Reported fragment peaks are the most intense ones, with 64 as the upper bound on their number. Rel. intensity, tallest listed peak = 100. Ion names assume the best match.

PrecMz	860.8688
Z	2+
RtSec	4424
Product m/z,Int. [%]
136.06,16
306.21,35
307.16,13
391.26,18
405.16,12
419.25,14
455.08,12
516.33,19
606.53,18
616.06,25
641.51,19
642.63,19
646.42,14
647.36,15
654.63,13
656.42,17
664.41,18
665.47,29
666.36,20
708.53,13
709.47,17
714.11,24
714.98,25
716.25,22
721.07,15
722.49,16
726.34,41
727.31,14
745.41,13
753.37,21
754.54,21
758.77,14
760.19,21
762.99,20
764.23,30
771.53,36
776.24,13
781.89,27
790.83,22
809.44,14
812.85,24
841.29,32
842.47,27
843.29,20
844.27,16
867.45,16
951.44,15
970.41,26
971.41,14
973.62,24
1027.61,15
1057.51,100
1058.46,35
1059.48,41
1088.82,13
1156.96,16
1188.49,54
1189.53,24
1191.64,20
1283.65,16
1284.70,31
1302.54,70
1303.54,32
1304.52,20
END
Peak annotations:
405.16: y4
726.34: y7 +PSH
841.29: y8 +D
970.41: y9 +E
1057.51: y10 +S
1188.49: y11 +M
1302.54: y12 +N
708.53: y13++ +L
306.21: b3 +AAY
419.25: b4 +L
664.41: b6 +NM
516.33: b5-NH3
646.42: b6-H2O
647.36: b6-NH3
391.26: a4
136.06: imm Y
727.31: y7 M+1
971.41: y9 M+1
1058.46: y10 M+1
1189.53: y11 M+1
1303.54: y12 M+1
Plausible peptides:
1. AAYLNMSEDPSHPSMA [99%]
Mods: none
Theoretical neutral mass: 1719.7233 Da
Error: -0.1 ppm
Intensity explained: 41%
Backbone bonds with an ion: 8 of 15
Protein: Chromodomain-helicase-DNA-binding protein 4 (CHD4, Q14839)
Location: 1802-1817
Observed mass: 1719.723 Da
Peptide ends: one end was not made by the enzyme
Order taken from the database: A1-Y3, P10-H12, P13-A16

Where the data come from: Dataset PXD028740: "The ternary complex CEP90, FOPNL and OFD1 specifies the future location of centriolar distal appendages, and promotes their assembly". The sample was sourced from Homo sapiens. Experimental condition: strain: HEK293 Flp-In T-REx; material: centrosome-nucleus complexes; extract: streptavidin pull-down (BioID). Digestion was done with trypsin. Peptides were fragmented with CID and the spectra were recorded on Orbitrap Fusion. Fragment masses are of low resolution, good to about 0.5 m/z.